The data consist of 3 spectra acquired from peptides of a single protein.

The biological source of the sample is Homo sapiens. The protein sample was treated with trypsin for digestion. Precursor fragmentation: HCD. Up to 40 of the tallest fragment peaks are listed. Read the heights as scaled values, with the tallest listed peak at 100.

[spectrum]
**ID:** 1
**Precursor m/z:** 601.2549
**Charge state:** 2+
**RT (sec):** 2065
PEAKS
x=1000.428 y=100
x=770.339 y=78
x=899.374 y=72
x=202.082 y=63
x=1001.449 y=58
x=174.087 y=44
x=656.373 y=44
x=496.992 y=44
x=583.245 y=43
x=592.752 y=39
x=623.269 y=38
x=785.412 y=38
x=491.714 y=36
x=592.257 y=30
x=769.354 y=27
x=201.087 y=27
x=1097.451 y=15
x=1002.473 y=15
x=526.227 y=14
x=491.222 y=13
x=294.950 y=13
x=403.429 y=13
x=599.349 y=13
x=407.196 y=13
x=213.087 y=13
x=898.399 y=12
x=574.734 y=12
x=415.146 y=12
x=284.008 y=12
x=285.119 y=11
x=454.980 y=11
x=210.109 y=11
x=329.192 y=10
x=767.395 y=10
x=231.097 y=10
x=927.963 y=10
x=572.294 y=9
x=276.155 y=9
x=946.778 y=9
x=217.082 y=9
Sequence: NSTEFSQ[Deamidated]MEK
Estimated probability: 99%
Assigned peaks:
| m/z | ion |
|---|---|
| 174.087 | a2+ |
| 202.082 | b2+ |
| 213.087 | internal-TE-H2O |
| 217.082 | internal-SQ[Deamidated] |
| 231.097 | internal-TE |
| 276.155 | y2+ |
| 285.119 | b3-H2O+ |
| 407.196 | y3+ |
| 415.146 | b4-NH3+ |
| 491.714 | y8-H2O++ |
| 623.269 | y5+ |
| 770.339 | y6+ |
| 899.374 | y7+ |
| 1000.428 | y8+ |

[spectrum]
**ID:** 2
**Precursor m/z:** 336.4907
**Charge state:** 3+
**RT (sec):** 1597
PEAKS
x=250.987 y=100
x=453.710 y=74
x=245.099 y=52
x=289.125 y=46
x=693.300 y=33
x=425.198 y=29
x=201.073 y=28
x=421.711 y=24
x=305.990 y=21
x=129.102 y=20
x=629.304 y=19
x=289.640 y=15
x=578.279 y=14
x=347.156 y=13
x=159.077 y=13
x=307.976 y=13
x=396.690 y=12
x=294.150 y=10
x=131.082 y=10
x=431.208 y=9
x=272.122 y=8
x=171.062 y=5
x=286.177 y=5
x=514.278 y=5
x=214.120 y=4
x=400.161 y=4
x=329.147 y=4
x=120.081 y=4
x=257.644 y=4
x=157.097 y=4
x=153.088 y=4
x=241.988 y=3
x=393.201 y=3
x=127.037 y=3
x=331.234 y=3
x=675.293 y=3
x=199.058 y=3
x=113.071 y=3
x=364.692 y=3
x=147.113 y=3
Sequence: TGGVDFHM[Oxidation]K
Estimated probability: 99%
Assigned peaks:
| m/z | ion |
|---|---|
| 120.081 | imm(F) |
| 129.102 | y1-H2O+ |
| 131.082 | a2+ |
| 147.113 | y1+ |
| 159.077 | b2+ |
| 214.120 | internal-GGV |
| 257.644 | y4-CH4SO++ |
| 272.122 | internal-GVD |
| 289.640 | y4++ |
| 294.150 | y2+ |
| 329.147 | internal-GGVD |
| 347.156 | y5++ |
| 364.692 | y6-CH4SO++ |
| 393.201 | y7-CH4SO++ |
| 396.690 | y6++ |
| 400.161 | internal-DFH |
| 421.711 | y8-CH4SO++ |
| 425.198 | y7++ |
| 431.208 | y3+ |
| 453.710 | y8++ |
| 514.278 | y4-CH4SO+ |
| 578.279 | y4+ |
| 629.304 | y5-CH4SO+ |
| 675.293 | y5-H2O+ |
| 693.300 | y5+ |

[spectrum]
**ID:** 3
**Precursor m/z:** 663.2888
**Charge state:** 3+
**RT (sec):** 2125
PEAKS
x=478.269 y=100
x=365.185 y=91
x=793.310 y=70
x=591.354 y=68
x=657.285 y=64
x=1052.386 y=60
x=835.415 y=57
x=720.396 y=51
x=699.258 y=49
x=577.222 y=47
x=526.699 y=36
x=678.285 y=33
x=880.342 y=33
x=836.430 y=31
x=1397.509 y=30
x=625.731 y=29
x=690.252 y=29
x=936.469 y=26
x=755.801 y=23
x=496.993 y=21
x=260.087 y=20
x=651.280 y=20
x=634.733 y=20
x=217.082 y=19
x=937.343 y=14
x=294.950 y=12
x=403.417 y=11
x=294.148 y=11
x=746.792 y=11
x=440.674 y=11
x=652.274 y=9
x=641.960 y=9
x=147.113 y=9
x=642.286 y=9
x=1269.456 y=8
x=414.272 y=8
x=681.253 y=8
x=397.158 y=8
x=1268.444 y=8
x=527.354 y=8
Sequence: NDREYDSGDTDEIIAM[Oxidation]K
Estimated probability: 99%
Assigned peaks:
| m/z | ion |
|---|---|
| 147.113 | y1+ |
| 217.082 | internal-DT |
| 260.087 | internal-DSG |
| 294.148 | y2+ |
| 365.185 | y3+ |
| 397.158 | b6++ |
| 414.272 | y4-CH4SO+ |
| 440.674 | b7++ |
| 478.269 | y4+ |
| 526.699 | b9++ |
| 527.354 | y5-CH4SO+ |
| 577.222 | b10++ |
| 591.354 | y5+ |
| 625.731 | b11-H2O++ |
| 634.733 | b11++ |
| 641.960 | parent-CH4SO+++ |
| 657.285 | parent-H2O+++ |
| 678.285 | b5+ |
| 690.252 | b12-H2O++ |
| 699.258 | b12++ |
| 720.396 | y6+ |
| 746.792 | b13-H2O++ |
| 755.801 | b13++ |
| 793.310 | b6+ |
| 835.415 | y7+ |
| 880.342 | b7+ |
| 936.469 | y8+ |
| 1052.386 | b9+ |
| 1397.509 | b12+ |

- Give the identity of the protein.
  Nucleolar protein 8 (NOL8, Q76FK4).

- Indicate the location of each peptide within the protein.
  TGGVDFHMK (120-128), NDREYDSGDTDEIIAMK (372-388), NSTEFSQMEK (396-405).

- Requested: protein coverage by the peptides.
  Of 1167 residues, they cover 36 (3%).